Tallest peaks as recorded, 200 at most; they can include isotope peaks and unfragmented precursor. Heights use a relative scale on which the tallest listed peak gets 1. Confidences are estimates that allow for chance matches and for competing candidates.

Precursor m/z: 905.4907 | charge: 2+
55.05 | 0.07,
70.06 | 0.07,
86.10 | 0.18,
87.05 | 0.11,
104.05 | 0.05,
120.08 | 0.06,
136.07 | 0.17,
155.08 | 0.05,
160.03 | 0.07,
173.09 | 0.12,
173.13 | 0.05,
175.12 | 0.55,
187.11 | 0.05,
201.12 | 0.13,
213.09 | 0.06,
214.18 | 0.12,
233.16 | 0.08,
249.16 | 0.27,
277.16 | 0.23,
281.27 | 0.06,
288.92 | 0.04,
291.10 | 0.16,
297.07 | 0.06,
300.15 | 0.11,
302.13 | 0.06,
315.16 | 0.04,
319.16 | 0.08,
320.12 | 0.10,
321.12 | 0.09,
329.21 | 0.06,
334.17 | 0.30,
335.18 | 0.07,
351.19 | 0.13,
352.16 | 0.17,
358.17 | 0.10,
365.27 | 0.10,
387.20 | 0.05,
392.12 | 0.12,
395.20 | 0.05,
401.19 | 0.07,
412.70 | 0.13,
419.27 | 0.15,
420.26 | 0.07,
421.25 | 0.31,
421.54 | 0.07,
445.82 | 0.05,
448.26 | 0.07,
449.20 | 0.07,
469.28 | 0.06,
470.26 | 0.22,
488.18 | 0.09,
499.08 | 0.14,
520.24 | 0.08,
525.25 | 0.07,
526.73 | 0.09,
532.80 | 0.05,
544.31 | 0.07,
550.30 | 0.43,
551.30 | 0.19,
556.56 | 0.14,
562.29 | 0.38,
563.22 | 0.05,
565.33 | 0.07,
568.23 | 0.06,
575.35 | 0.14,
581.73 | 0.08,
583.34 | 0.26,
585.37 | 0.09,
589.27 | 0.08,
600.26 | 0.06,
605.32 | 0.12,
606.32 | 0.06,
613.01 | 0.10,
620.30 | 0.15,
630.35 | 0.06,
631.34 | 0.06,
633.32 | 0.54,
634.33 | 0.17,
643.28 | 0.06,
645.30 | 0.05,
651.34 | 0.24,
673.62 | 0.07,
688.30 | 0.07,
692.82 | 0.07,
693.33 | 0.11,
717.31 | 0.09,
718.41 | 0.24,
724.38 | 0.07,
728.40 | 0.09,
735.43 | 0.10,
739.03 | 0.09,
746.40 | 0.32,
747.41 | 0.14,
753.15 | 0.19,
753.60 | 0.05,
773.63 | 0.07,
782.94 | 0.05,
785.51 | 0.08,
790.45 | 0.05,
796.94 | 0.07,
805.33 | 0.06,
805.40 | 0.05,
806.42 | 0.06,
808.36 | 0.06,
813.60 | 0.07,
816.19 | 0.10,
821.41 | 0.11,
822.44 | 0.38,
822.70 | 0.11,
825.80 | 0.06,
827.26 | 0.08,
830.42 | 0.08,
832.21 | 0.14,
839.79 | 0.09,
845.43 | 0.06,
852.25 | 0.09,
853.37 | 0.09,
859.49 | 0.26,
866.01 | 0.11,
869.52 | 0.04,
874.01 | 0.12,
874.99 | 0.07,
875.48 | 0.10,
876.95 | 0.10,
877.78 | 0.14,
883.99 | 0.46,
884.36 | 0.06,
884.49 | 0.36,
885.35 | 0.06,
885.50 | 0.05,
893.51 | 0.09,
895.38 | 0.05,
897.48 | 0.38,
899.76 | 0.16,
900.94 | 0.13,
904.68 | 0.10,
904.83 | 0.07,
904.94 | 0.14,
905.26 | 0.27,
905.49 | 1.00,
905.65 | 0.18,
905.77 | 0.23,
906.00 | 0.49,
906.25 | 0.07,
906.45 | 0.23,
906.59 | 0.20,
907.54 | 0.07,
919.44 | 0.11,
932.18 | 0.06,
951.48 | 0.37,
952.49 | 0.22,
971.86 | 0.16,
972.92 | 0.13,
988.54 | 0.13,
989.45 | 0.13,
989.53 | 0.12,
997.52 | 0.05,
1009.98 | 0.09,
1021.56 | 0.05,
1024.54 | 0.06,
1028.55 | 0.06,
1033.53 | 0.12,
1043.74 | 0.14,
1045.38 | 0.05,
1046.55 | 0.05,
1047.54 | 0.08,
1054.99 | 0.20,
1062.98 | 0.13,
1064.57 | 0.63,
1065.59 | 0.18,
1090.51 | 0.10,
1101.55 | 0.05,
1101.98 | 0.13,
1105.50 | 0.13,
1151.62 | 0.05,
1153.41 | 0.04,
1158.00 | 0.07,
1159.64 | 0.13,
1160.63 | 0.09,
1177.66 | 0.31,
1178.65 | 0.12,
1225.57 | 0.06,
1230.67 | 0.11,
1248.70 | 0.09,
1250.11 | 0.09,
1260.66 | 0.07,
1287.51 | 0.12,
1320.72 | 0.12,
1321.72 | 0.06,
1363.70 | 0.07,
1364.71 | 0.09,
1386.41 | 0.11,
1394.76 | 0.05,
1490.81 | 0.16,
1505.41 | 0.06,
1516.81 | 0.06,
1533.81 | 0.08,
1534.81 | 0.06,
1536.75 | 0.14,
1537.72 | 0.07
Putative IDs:
- IYGLDAIIEK[Carbamyl]TEFVR, probability 0.90
Molecular formula: C83H132N20O25 | Precursor error: -0.2 ppm | Explained intensity: 36% | Bond coverage: 12 of 14 | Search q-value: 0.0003 | Protein: DoxX family membrane protein (HFX_0721, I3R2I4) | Protein positions: 152-166 | Observed mass: 1808.967 Da | Order not fixed by the main ion series: I1-Y2, F13-V14
Interpreted peaks:
86.10,immonium L/I
120.08,immonium F
136.07,immonium Y
175.12,y1
249.16,a2
277.16,b2
334.17,b3
335.18,b3 iso1
421.25,y3
532.80,y8^2+
550.30,y4
562.29,b5
605.32,a6
606.32,a6 iso1
633.32,b6
651.34,y5
728.40,b7-18
746.40,b7
805.40,y6-17
822.44,y6
859.49,b8
905.49,parent^2+
906.00,parent^2+ iso1
951.48,y7
952.49,y7 iso1
988.54,b9
1046.55,y8-18
1047.54,y8-17
1064.57,y8
1159.64,b10
1160.63,b10 iso1
1177.66,y9
1230.67,y10-18
1248.70,y10
1260.66,b11
1363.70,y11
1364.71,y11 iso1
1516.81,y13-17
1533.81,y13
1534.81,y13 iso1

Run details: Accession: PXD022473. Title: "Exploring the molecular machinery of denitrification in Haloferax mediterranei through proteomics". This one is from Haloferax mediterranei ATCC 33500. Recorded for this sample: strain: R-4 (ATCC 33500); material: membrane fraction (detergent micelles); genotype: wild type; treatment: anaerobic with 50 mM nitrate (denitrifying); time: 6 days anaerobic incubation; medium: 20% salt water with 0.5% yeast extract; extract: Triton X-100 solubilised membrane proteins; method: reversed-phase peptide LC, positive ESI QTOF, Auto MS/MS. Enzyme used for proteolysis: trypsin. Acquired with CID fragmentation.